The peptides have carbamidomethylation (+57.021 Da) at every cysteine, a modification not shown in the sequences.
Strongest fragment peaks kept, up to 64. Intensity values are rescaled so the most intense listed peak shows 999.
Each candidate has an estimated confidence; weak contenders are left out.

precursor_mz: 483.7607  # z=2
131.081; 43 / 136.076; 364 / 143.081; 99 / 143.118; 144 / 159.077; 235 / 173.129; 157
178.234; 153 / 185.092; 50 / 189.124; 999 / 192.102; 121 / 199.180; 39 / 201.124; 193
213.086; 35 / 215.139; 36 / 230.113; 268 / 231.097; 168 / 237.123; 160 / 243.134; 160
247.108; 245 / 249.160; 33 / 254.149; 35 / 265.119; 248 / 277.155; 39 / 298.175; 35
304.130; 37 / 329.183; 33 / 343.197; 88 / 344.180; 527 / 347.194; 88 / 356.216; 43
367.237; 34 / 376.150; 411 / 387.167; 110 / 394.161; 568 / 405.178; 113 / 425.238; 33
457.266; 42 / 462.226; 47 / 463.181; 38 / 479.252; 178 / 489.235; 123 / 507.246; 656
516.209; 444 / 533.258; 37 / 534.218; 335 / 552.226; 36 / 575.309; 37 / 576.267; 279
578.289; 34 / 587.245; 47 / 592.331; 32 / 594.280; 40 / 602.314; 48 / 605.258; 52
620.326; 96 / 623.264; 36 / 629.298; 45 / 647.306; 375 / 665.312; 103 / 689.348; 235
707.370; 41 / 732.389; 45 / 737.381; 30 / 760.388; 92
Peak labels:
189.12 → y2 +AV
347.19 → y4 +SA
265.12 → b2 +YT
394.16 → b3 +E
507.25 → b4 +L
620.33 → b5 +I
707.37 → b6 +S
329.18 → y4-H2O
247.11 → b2-H2O
376.15 → b3-H2O
489.24 → b4-H2O
602.31 → b5-H2O
689.35 → b6-H2O
760.39 → b7-H2O
237.12 → a2
479.25 → a4
592.33 → a5
131.08 → internal SA-CO
143.08 → internal AA
159.08 → internal SA
173.13 → internal IS-CO
201.12 → internal IS
213.09 → internal TE-H2O
215.14 → internal EL-CO
230.11 → internal SAA
231.10 → internal TE
243.13 → internal EL
343.20 → internal ISAA
344.18 → internal TEL
356.22 → internal ELI
457.27 → internal TELI
136.08 → immonium Y
Putative peptide: YTELISAAV (confidence 99%)
Monoisotopic mass: 965.5070 Da
Precursor mass error: -0.1 ppm
Explained intensity: 69%
Bonds covered: 6 of 8
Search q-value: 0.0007
Neutral mass: 965.507 Da
Order not shown by the fragments: Y1-T2, A8-V9

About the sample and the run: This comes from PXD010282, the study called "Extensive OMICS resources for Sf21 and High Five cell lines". Species in the dataset: Spodoptera frugiperda and Trichoplusia ni. Conditions of this sample: strain: High Five; material: cells; extract: tryptic peptides, high pH reversed-phase prefractionated; method: MaxQuant Andromeda peak list, HCD FTMS. Digestion was done with trypsin. Fragment m/z values are singly charged equivalents where a charge could be assigned, and as recorded otherwise.